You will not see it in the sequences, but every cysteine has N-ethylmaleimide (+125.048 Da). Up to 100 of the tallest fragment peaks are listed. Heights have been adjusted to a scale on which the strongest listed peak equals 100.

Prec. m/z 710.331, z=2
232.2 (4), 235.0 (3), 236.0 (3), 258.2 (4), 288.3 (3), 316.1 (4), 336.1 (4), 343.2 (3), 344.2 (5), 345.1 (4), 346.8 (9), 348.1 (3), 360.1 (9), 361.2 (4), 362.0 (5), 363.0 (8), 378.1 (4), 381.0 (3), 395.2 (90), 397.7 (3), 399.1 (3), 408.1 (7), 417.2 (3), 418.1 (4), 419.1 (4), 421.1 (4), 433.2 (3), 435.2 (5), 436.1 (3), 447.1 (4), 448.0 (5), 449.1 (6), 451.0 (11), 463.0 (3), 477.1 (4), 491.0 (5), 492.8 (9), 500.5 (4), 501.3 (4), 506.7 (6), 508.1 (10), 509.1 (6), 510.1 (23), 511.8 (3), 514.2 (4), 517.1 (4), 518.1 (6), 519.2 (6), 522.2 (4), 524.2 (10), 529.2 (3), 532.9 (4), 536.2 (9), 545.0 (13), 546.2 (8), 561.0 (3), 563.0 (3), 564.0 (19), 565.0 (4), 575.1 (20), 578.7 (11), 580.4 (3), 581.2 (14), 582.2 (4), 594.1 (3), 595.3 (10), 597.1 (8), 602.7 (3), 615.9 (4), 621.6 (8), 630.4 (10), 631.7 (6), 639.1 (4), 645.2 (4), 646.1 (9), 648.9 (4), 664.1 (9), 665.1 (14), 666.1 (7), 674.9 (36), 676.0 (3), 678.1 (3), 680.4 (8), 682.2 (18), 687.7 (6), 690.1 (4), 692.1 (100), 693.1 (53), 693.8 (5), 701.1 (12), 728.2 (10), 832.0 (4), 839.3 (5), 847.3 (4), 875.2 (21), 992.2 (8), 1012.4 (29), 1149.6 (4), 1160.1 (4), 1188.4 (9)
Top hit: AAQHHFFGYEGR
Chance of being right: 0.99
Formula: C65H86N20O17 | Bond coverage: 8 of 11 | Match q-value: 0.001 | Peptide ends: one end was not made by the enzyme
Assigned peaks:
346.8 → b6^2
408.1 → b4
517.1 → a5
524.2 → y4
545.0 → b5
564.0 → y5-NH3
565.0 → y5-NH3 iso1
575.1 → y9^2
581.2 → y5
582.2 → y5 iso1
674.9 → y11^2
692.1 → b6
693.1 → b6 iso1
701.1 → prec-H2O^2
728.2 → y6
839.3 → b7
875.2 → y7
1012.4 → y8
1188.4 → b10

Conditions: Protein digestion was performed with trypsin. Tandem mass spectra were obtained on Orbitrap Fusion Lumos by means of CID fragmentation. Fragments were measured at unit resolution, so match them within 0.5 m/z.